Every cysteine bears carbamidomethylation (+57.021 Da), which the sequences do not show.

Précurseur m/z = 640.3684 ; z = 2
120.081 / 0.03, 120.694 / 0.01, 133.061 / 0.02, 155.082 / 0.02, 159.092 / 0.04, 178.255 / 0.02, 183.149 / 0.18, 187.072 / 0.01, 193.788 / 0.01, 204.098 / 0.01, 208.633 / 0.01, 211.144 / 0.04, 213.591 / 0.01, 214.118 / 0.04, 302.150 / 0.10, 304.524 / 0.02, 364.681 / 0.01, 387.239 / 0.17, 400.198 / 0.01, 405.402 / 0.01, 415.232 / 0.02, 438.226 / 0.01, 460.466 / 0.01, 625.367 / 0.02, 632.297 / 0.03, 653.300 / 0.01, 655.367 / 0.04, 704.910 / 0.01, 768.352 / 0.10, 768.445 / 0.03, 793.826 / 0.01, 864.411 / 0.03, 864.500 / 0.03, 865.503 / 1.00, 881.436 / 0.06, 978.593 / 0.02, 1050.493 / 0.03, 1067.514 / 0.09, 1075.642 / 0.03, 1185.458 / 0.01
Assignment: FGPIPLGSLGWK(+8), fair
Neutral mass: 1278.722 Da
Explained peaks:
120.081	F immonium
155.082	internal GP
159.092	W immonium
183.149	internal PI-CO
211.144	internal PI
302.150	b3
387.239	a4
415.232	b4
625.367	b6
655.367	y6
768.445	y7
864.500	b9-H2O
865.503	y8
978.593	y9
1075.642	y10

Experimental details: The sample derives from Homo sapiens. The study identifies proteins that interact with PD-1 in Jurkat T cells expressing Twin-Strep-tagged PD-1 after contact with SILAC heavy-labelled Raji B cells, expressing or lacking PD-L1, that present the superantigen SEE. Cells were analysed before stimulation and after 2 min of stimulation, in three independent replicates. Digestion protease: trypsin. Instrument | Orbitrap Fusion Lumos. Processing: isotope clusters collapsed and converted to charge 1; other peaks left as measured.